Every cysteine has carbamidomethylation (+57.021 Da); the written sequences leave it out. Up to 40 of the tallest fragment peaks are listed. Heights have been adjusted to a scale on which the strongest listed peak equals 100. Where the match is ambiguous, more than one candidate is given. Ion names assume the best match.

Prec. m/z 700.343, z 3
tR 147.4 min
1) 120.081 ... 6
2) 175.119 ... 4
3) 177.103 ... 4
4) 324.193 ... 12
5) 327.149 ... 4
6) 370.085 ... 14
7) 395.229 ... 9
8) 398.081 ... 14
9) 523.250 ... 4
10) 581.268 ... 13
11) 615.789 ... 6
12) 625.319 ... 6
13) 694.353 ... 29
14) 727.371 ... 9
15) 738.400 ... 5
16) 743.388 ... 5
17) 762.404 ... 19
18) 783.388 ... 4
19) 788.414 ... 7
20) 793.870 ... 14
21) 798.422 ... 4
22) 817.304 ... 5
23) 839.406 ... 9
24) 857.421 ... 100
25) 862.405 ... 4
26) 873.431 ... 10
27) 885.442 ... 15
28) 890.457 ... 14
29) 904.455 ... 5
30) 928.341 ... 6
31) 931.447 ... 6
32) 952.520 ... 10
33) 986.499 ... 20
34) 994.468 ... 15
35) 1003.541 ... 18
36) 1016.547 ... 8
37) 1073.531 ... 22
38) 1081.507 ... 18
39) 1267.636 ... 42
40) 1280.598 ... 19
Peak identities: 793.870 (y12(2+)), 615.789 (y9(2+)), 743.388 (y5), 862.405 (y13(2+)), 175.119 (y1)
Matches: {"VYLHLQDGEWDWERPR": "90%"}
Elemental formula: C96H135N27O27 | Calculated mass: 2098.0021 Da | Bond coverage: 5 of 15 | Taxon: Toxoplasma gondii | Order not fixed by the main ion series: V1-L3, L5-D7, G8-D11, W12-P15

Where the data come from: Species listed for the study: Homo sapiens and Toxoplasma gondii RH. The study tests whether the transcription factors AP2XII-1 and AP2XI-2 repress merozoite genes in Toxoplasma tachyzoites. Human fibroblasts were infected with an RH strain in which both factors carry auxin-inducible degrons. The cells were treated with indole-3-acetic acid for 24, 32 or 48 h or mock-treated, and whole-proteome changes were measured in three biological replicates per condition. Conditions of this sample: strain: RH AP2XII-1 mAID / AP2XI-2 mAID; material: infected human foreskin fibroblast cells; genotype: AP2XII-1 and AP2XI-2 conditional double knockdown (auxin-inducible degron); treatment: indole-3-acetic acid (AP2 depletion); time: 48 h; medium: DMEM with 10% fetal bovine serum. The proteins were cleaved with trypsin. Tandem mass spectra were obtained on Q Exactive HF.